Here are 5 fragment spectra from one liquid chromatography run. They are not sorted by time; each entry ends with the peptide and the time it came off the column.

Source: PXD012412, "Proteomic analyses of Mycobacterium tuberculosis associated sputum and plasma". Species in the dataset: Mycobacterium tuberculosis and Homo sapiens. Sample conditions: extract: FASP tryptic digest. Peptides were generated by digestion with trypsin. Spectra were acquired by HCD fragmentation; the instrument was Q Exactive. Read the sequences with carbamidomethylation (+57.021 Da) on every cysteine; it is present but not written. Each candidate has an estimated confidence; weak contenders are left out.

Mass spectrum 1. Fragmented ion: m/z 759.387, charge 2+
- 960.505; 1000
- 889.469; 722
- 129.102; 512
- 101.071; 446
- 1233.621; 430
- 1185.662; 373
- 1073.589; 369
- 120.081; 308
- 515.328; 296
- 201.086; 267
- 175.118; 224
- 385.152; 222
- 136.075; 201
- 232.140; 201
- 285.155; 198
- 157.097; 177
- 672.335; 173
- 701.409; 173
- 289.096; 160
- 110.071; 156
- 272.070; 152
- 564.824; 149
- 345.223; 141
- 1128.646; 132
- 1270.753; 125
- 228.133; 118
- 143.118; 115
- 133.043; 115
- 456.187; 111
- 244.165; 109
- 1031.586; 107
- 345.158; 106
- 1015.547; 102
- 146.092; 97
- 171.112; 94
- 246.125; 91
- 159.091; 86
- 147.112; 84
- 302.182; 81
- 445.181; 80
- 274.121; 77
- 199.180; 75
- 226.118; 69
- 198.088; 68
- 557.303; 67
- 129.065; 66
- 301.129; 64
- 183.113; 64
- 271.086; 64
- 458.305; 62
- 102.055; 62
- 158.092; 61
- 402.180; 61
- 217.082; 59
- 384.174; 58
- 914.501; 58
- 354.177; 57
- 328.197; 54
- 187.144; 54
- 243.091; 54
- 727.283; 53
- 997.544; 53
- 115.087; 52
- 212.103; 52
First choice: GVQCLAMGWGLLGR (very high)
Fragment ions: imm Q = 101.071, a2+ = 129.102, imm C(cam) = 133.043, int GL-CO = 143.118, b2+ = 157.097, y1-NH3+ = 158.092, imm W = 159.091, int GL = 171.112, y1+ = 175.118, int VQ = 228.133, y2+ = 232.140, int CL-CO = 246.125, int CL = 274.121, b3+ = 285.155, int QC = 289.096, int GWG = 301.129, y3-NH3+ = 328.197, int CLA = 345.158, y3+ = 345.223, int QCL = 402.180, b4+ = 445.181, y4+ = 458.305, y5+ = 515.328, y6+ = 701.409, y8+ = 889.469, y9+ = 960.505, y10+ = 1073.589, y11+ = 1233.621
RT: 97.4 min

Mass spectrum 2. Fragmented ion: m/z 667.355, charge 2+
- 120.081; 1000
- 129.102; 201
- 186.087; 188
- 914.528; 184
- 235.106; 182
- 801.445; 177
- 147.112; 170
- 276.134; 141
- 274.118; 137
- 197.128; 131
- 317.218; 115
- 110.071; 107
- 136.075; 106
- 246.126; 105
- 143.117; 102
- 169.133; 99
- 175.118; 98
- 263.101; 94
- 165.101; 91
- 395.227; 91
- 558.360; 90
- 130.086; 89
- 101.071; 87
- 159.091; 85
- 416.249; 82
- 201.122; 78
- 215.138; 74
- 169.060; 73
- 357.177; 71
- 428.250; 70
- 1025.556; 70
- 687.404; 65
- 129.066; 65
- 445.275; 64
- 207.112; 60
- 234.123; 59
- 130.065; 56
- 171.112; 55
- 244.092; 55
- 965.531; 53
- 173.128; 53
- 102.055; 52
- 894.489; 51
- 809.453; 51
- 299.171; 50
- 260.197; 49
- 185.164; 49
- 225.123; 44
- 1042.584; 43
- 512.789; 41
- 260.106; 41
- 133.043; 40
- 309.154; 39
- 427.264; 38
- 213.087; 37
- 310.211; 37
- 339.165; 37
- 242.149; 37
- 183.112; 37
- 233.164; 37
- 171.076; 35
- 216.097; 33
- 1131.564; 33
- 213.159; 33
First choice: GSFQLNELQGLK (very high)
Fragment ions: imm Q = 101.071, imm E = 102.055, imm F = 120.081, y1-H2O+ = 129.102, y1-NH3+ = 130.086, y1+ = 147.112, y2+ = 260.197, b3-H2O+ = 274.118, int LQG = 299.171, y3+ = 317.218, int LNE-H2O = 339.165, int LNE = 357.177, y4-H2O+ = 427.264, y4-NH3+ = 428.250, y4+ = 445.275, y9-H2O++ = 512.789, y5+ = 558.360, y6+ = 687.404, y7+ = 801.445, y8+ = 914.528, y9-NH3+ = 1025.556, y9+ = 1042.584
RT: 72.7 min

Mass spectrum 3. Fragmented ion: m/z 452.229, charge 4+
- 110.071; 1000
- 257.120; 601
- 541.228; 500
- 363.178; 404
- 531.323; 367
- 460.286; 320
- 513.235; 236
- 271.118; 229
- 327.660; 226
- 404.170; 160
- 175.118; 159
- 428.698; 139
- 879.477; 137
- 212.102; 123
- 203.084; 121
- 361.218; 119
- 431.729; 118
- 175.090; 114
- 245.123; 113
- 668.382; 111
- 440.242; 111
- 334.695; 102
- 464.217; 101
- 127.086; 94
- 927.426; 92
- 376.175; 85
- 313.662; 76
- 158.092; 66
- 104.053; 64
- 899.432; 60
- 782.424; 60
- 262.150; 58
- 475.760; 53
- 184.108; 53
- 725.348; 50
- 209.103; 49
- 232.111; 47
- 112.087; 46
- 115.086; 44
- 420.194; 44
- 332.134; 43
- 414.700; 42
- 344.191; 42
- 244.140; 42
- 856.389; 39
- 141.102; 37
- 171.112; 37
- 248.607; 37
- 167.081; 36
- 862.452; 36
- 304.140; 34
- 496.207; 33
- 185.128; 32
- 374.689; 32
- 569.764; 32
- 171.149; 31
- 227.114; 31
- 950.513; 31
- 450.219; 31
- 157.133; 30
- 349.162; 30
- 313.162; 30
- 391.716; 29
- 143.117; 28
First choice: RSCHLAMAPNHAVVSR (very high)
Fragment ions: imm M = 104.053, imm H = 110.071, imm R-NH3 = 112.087, int AV-CO = 143.117, int LA-CO = 157.133, y1-NH3+ = 158.092, int AV = 171.112, int AM-CO = 175.090, y1+ = 175.118, int PN-CO = 184.108, int LA = 185.128, int AM = 203.084, int HA = 209.103, int PN = 212.102, b2-NH3+ = 227.114, b2+ = 244.140, y2-NH3+ = 245.123, y2+ = 262.150, b4++ = 271.118, b5++ = 327.660, y6++ = 334.695, y3-NH3+ = 344.191, int PNH = 349.162, y3+ = 361.218, b6++ = 363.178, a3+ = 376.175, y7++ = 391.716, b3+ = 404.170, b7++ = 428.698, y8-NH3++ = 431.729, y8++ = 440.242, y4+ = 460.286, b8++ = 464.217, y9++ = 475.760, a4+ = 513.235, y5+ = 531.323, b4+ = 541.228, b10++ = 569.764, y6+ = 668.382, b6+ = 725.348, y7+ = 782.424, b7+ = 856.389, y8-NH3+ = 862.452, y8+ = 879.477, a8+ = 899.432, b8+ = 927.426, y9+ = 950.513
RT: 38.5 min

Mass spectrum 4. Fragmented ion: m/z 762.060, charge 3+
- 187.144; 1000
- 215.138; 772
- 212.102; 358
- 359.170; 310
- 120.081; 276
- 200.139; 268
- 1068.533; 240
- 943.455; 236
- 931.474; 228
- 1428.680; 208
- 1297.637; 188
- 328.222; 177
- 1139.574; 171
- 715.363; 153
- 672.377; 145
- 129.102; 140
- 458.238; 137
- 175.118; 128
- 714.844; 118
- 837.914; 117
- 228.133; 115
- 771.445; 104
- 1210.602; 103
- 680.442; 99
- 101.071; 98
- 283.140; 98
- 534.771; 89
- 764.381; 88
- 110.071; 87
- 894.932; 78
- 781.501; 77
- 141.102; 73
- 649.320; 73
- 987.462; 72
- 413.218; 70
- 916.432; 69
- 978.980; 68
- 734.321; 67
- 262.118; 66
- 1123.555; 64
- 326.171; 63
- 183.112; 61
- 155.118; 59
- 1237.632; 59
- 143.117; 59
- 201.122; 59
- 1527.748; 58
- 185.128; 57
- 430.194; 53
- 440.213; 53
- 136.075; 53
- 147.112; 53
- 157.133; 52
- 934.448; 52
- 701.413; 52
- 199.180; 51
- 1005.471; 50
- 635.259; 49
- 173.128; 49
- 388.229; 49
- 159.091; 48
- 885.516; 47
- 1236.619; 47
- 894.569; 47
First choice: TLIAPNFVMSAAHCVANVNVR (very high)
Fragment ions: imm H = 110.071, imm F = 120.081, int IA-CO = 157.133, y1+ = 175.118, int IA = 185.128, a2+ = 187.144, int PN = 212.102, b2+ = 215.138, int NF = 262.118, int APN = 283.140, b3+ = 328.222, int PNF = 359.170, y3+ = 388.229, int PNFV = 458.238, y9++ = 534.771, y12++ = 649.320, y6+ = 672.377, y13++ = 714.844, y14++ = 764.381, y7+ = 771.445, y15++ = 837.914, y16++ = 894.932, y8+ = 931.474, y17-H2O++ = 934.448, y17++ = 943.455, y18++ = 978.980, y9+ = 1068.533, y10+ = 1139.574, y11+ = 1210.602, y12+ = 1297.637, y13+ = 1428.680, y14+ = 1527.748
RT: 93.2 min

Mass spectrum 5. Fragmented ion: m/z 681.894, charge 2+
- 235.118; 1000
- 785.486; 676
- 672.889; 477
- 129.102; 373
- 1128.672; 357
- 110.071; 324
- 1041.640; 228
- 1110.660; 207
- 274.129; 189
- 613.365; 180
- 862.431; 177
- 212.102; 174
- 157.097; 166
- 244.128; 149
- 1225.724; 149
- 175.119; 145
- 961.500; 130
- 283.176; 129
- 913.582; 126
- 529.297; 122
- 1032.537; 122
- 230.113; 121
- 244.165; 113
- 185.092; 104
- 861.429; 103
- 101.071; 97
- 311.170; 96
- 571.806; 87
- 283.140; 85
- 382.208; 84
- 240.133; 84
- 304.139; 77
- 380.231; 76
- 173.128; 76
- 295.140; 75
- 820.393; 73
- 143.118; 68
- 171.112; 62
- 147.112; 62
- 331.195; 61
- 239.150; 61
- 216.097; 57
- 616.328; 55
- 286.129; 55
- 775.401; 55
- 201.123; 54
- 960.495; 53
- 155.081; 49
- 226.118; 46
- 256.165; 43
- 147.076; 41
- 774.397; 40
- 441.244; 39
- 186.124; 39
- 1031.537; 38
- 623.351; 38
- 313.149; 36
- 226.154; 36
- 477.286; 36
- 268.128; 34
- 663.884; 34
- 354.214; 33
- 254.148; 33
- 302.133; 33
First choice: HPSQKPLSITVR (very high)
Fragment ions: imm Q = 101.071, imm H = 110.071, int PS-CO = 157.097, int LS-CO = 173.128, y1+ = 175.119, int PS = 185.092, int LS = 201.123, int SQ = 216.097, int KP = 226.154, b2+ = 235.118, int PSQ-H2O = 295.140, b3-H2O+ = 304.139, int PSQ = 313.149, int QKP = 354.214, int PSQK = 441.244, y11++ = 613.365, parent-H2O++ = 672.889, y7+ = 785.486, y8+ = 913.582, y9+ = 1041.640, y10-H2O+ = 1110.660, y10+ = 1128.672, y11+ = 1225.724
RT: 39.4 min